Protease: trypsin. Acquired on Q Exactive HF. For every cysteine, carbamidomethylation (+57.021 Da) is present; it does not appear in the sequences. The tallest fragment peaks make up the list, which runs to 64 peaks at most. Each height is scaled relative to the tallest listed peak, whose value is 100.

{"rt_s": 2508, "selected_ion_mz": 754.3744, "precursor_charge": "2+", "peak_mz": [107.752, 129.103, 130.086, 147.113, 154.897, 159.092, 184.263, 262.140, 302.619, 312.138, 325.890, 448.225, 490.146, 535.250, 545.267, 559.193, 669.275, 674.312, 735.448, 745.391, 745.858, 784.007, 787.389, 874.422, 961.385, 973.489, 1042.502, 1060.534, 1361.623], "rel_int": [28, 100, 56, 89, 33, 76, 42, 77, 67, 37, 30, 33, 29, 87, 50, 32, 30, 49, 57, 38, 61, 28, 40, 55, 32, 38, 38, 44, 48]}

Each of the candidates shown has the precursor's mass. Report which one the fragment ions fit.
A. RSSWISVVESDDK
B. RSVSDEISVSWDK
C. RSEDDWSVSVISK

B, i.e. RSVSDEISVSWDK. b and y ions matched to peaks: 3 for A, 11 for B and 2 for C.

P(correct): 99%
Peak assignments:
147.11	y1
262.14	y2
448.23	y3
535.25	y4
545.27	b5
674.31	b6
787.39	b7
874.42	b8
973.49	b9
1060.53	b10
1361.62	b12
129.10	y1-H2O
130.09	y1-NH3
1042.50	b10-H2O
745.86	precursor-NH3++
159.09	Imm-W